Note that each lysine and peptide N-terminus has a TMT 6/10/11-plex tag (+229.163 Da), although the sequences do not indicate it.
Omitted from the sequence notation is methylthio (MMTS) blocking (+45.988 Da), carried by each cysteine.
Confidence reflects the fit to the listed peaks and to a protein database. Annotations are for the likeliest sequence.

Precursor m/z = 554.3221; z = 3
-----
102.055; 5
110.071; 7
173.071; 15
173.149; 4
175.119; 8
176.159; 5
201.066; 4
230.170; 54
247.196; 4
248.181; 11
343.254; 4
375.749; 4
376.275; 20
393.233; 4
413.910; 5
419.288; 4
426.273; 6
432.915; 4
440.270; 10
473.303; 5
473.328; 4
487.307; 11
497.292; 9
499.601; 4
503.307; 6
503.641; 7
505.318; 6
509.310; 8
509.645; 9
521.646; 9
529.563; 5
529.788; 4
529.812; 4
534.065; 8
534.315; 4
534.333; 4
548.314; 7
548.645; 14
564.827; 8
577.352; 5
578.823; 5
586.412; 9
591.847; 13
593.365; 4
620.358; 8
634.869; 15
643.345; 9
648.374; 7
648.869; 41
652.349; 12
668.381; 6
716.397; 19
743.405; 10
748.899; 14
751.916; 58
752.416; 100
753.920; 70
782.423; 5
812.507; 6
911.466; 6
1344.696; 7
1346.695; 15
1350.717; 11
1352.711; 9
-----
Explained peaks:
m/z 102.055: immonium E
m/z 230.170: cleaved tag
m/z 375.749: b2++
m/z 376.275: y1
m/z 393.233: b1
m/z 440.270: b3++
m/z 487.307: y2-H2O
m/z 497.292: b4++
m/z 505.318: y2
m/z 548.314: p-H2O+++
m/z 548.645: p-NH3+++
m/z 578.823: b5++
m/z 634.869: y6++
m/z 643.345: b6++
m/z 668.381: y3
m/z 782.423: y4
m/z 911.466: y5
Best candidate: YKENYEK, almost certain, 99%
Chemical formula: C68[13C]12H124N13[15N]3O21
Theoretical neutral mass: 1659.9441 Da
Explained intensity: 25%
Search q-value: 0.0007
Source protein: Nebulin (Neb, A0A571BF58)
Protein's organism: Mus musculus

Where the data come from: The biological material was derived from Mus musculus. Conditions of this sample: strain: C57BL/6J; material: quadriceps muscle; extract: TiO2 phosphopeptide enrichment (acetyl-lysine flow-through); sex: female; mixed groups: young, aged, aged + Corylin, pooled reference. The digesting enzyme was trypsin. Instrument: Orbitrap Fusion Lumos.